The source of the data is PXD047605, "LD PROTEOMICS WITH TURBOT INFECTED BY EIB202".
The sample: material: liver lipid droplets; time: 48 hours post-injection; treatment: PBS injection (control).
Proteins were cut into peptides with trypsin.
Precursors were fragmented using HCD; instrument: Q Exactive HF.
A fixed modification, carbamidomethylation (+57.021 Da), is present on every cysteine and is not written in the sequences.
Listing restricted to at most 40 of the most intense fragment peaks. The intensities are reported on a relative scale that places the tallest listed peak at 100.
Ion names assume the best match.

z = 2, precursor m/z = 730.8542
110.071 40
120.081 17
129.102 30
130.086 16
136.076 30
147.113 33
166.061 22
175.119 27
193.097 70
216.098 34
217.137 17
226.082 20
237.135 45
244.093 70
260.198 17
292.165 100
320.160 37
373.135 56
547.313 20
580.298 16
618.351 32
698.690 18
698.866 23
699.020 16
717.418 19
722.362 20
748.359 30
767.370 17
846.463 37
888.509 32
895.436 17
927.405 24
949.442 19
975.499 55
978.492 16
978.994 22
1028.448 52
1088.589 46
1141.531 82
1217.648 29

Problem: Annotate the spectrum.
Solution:
129.10 y(1)-H2O
130.09 y(1)-NH3
147.11 y(1)
216.10 a(2)
226.08 b(2)-H2O
244.09 b(2)
260.20 y(2)
373.14 b(3)
547.31 y(5)
618.35 y(6)
717.42 y(7)
846.46 y(8)
975.50 y(9)
1088.59 y(10)
1217.65 y(11)

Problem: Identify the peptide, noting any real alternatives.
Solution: NEELEEVATADLK (strong)

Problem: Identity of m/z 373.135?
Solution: m/z 373.135 is identified as b(3), representing the first 3 residues (NEE), charge 1+.

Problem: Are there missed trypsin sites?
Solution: The peptide contains none.

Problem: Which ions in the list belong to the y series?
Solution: y1, y2, y5, y6, y7, y8, y9, y10 and y11.